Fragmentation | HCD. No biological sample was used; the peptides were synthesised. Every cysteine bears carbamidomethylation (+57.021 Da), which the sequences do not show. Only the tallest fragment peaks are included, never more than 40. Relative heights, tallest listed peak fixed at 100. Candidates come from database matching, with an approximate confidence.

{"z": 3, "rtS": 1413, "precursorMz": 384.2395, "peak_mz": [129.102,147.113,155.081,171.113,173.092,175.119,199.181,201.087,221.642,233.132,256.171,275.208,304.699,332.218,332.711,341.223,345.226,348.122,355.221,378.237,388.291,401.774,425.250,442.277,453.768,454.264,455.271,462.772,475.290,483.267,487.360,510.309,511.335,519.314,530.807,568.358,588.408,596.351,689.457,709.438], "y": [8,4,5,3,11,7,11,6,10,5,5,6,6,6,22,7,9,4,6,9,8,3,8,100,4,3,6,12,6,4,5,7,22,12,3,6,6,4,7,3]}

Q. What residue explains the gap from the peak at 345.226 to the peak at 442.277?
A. The gap equals 97.051 and corresponds to proline (P), which has a residue mass of 97.053.

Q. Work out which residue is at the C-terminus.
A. R (arginine).

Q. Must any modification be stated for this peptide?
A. No, none to report.

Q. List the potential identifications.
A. LLRQPTPGLR
Confidence: 0.99

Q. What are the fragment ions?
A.
442.277: y4
511.335: b4
519.314: y9(2+)
462.772: y8(2+)
199.181: a2
221.642: y4(2+)
378.237: precursor-H2O(3+)
345.226: y3
425.250: y4-NH3
510.309: y9-H2O(2+)
175.119: y1
355.221: b6(2+)
304.699: b5(2+)
256.171: b4(2+)
155.081: internal-PG
483.267: internal-RQPT
453.768: y8-H2O(2+)
454.264: y8-NH3(2+)
709.438: b6
171.113: internal-GL

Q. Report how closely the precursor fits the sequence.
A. The m/z should be 384.2400 in theory, so the error is -1.3 ppm.

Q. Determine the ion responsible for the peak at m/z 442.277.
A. The annotation at m/z 442.277 is y4, which stands for the last 4 residues (PGLR), charge 1+.

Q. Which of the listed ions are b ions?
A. b4, b5 and b6.